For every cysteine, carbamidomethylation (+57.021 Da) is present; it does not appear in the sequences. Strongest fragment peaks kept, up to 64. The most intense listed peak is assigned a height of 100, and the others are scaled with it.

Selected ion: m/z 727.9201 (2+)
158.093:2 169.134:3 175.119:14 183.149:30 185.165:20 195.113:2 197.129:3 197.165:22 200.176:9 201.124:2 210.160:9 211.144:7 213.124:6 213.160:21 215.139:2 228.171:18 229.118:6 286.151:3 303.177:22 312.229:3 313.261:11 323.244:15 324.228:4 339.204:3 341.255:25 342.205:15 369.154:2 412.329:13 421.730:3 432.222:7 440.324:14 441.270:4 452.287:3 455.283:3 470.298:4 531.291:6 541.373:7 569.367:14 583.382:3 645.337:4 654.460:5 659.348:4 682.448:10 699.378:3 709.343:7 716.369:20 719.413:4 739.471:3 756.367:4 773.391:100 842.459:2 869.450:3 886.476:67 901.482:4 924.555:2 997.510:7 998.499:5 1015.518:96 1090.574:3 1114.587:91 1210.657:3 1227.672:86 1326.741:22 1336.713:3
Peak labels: 175.12 -> y1 +R, 303.18 -> y2 +Q, 432.22 -> y3 +E, 531.29 -> y4 +V, 659.35 -> y5 +Q, 716.37 -> y6 +G, 773.39 -> y7 +G, 886.48 -> y8 +I, 1015.52 -> y9 +E, 1114.59 -> y10 +V, 1227.67 -> y11 +I, 1326.74 -> y12 +V, 228.17 -> b2 +KV, 341.26 -> b3 +I, 440.32 -> b4 +V, 569.37 -> b5 +E, 682.45 -> b6 +I, 739.47 -> b7 +G, 924.56 -> b9 +GQ, 158.09 -> y1-NH3, 286.15 -> y2-NH3, 756.37 -> y7-NH3, 869.45 -> y8-NH3, 997.51 -> y9-H2O, 998.50 -> y9-NH3, 210.16 -> b2-H2O, 211.14 -> b2-NH3, 323.24 -> b3-H2O, 324.23 -> b3-NH3, 200.18 -> a2, 313.26 -> a3, 412.33 -> a4, 541.37 -> a5, 654.46 -> a6, 719.41 -> prec-NH3++, 185.17 -> VI-CO internal, 201.12 -> VE-CO internal, 213.16 -> VI internal, 229.12 -> VE internal, 312.23 -> VIV internal, 342.21 -> IVE internal, 441.27 -> VIVE internal
Potential peptides:
  KVIVEIGGQVEQR (high, 99%)
Modified residues: none
Molecular formula: C63H111N19O20
Monoisotopic mass: 1453.8253 Da
Intensity explained: 87%
Backbone bonds with an ion: 12 of 12
Measured neutral mass: 1453.826 Da
Order not fixed by the main ion series: none

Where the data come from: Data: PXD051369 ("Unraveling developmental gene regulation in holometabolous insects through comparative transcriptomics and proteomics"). The specimen is from Bombyx mori. Experimental condition: material: whole animal; time: egg, freshly laid (white); stage: egg. The proteins had been digested by trypsin. Setup: Orbitrap Exploris 480, HCD.